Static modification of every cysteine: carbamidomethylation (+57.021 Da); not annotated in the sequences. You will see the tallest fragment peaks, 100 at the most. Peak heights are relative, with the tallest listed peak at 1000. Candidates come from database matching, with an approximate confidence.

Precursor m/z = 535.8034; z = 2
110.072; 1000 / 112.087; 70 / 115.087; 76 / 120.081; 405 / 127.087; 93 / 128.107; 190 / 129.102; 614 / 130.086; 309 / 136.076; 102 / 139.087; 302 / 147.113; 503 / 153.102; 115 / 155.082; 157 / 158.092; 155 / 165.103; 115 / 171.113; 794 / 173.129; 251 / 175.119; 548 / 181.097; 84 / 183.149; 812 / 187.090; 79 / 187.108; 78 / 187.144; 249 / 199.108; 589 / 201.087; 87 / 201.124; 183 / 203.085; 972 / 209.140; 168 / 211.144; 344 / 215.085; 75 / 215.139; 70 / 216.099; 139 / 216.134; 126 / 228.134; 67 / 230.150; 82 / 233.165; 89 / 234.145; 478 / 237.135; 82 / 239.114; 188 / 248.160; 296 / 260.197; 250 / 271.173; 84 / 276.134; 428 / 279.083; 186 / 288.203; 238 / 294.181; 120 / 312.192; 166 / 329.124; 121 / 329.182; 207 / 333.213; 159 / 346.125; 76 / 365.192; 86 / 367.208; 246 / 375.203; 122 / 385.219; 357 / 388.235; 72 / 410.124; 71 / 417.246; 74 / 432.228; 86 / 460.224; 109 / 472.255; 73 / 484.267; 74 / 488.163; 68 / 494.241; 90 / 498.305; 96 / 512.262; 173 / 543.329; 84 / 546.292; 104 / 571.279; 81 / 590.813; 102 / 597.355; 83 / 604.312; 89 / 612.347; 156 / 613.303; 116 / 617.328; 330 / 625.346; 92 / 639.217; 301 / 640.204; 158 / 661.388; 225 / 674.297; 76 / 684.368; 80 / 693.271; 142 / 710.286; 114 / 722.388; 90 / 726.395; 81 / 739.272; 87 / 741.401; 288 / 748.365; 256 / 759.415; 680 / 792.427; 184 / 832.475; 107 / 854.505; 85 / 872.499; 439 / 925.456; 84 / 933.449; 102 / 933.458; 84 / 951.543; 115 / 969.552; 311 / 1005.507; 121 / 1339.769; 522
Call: TPLFNLHTK - 99%
Molecular formula: C50H79N13O13; Precursor mass error: +0.2 ppm; Intensity explained: 39%; Cleavages seen: 8 of 8; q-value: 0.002; Measured neutral mass: 1069.592 Da; Order not fixed by the main ion series: none
Annotated peaks:
m/z 147.113: y1+
m/z 248.160: y2+
m/z 385.219: y3+
m/z 498.305: y4+
m/z 612.347: y5+
m/z 759.415: y6+
m/z 872.499: y7+
m/z 969.552: y8+
m/z 199.108: b2+
m/z 312.192: b3+
m/z 129.102: y1-H2O+
m/z 130.086: y1-NH3+
m/z 230.150: y2-H2O+
m/z 367.208: y3-H2O+
m/z 741.401: y6-H2O+
m/z 951.543: y8-H2O+
m/z 181.097: b2-H2O+
m/z 294.181: b3-H2O+
m/z 171.113: a2+
m/z 365.192: int. NLH
m/z 375.203: int. LFN
m/z 472.255: int. PLFN
m/z 512.262: int. FNLH
m/z 110.072: imm H
m/z 120.081: imm F

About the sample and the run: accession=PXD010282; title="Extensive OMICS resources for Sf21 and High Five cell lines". Species listed for the study: Spodoptera frugiperda and Trichoplusia ni. Proteolysis was carried out with trypsin. Fragments with a clear isotope pattern were recalculated as singly charged ions.